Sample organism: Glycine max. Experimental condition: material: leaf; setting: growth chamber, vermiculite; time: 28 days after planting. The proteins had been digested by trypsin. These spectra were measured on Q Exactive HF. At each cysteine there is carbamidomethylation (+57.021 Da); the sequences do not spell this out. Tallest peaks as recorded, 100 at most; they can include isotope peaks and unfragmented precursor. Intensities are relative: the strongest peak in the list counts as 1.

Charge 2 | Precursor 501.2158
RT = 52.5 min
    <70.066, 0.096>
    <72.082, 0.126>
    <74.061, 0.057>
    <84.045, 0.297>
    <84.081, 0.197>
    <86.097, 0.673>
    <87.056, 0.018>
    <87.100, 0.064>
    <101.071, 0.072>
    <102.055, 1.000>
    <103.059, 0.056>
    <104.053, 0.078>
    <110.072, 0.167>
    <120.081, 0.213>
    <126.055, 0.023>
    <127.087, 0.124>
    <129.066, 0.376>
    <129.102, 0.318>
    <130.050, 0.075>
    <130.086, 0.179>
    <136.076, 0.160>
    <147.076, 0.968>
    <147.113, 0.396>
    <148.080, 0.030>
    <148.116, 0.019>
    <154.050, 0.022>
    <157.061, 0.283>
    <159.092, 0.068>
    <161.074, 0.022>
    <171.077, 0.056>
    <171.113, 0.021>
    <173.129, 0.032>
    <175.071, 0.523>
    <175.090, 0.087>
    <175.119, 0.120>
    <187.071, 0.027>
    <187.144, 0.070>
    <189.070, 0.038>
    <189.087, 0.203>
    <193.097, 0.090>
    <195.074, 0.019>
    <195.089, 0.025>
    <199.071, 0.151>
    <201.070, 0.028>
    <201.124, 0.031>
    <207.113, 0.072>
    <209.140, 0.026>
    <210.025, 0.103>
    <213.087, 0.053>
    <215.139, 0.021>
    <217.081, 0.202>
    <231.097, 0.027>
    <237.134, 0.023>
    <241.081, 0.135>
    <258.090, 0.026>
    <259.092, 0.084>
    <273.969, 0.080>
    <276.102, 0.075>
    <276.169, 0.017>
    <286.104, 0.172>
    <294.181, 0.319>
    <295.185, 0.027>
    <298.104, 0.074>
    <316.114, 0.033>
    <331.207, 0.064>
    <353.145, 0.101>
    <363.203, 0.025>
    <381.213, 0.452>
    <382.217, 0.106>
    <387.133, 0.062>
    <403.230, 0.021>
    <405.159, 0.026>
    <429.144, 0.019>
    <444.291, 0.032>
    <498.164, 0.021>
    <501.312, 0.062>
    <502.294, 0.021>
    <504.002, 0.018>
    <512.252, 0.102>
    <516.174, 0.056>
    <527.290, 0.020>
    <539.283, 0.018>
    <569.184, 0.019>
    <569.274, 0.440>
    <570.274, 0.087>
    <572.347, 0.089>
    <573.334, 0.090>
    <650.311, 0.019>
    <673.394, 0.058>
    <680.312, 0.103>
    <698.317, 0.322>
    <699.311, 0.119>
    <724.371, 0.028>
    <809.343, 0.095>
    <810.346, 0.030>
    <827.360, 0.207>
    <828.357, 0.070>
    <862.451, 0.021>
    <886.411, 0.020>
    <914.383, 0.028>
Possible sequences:
  SSEEGMSFK - 99%
Mods: none
Precursor mass error: -0.1 ppm
Explained intensity: 67%
Bonds covered: 8 of 8
Order taken from the database: none
Peak annotations:
* 147.113 = y1
* 294.181 = y2
* 381.213 = y3
* 512.252 = y4
* 569.274 = y5
* 698.317 = y6
* 827.360 = y7
* 914.383 = y8
* 175.071 = b2
* 129.102 = y1-18
* 130.086 = y1-17
* 276.169 = y2-18
* 363.203 = y3-18
* 680.312 = y6-18
* 809.343 = y7-18
* 157.061 = b2-18
* 286.104 = b3-18
* 147.076 = a2
* 161.074 = int. GM-28
* 187.071 = int. EG
* 189.070 = int. GM
* 189.087 = int. SE-28
* 199.071 = int. SE-18
* 217.081 = int. SE
* 231.097 = int. EE-28
* 241.081 = int. EE-18
* 258.090 = int. GMS-18
* 259.092 = int. EE
* 276.102 = int. GMS
* 298.104 = int. EEG-18
* 316.114 = int. EEG
* 84.045 = imm. E-18
* 84.081 = imm. K-17
* 102.055 = imm. E
* 104.053 = imm. M
* 120.081 = imm. F
* 103.059 = imm. E 13C
* 148.080 = a2 13C
* 148.116 = y1 13C
* 295.185 = y2 13C
* 382.217 = y3 13C
* 570.274 = y5 13C
* 810.346 = y7-18 13C
* 828.357 = y7 13C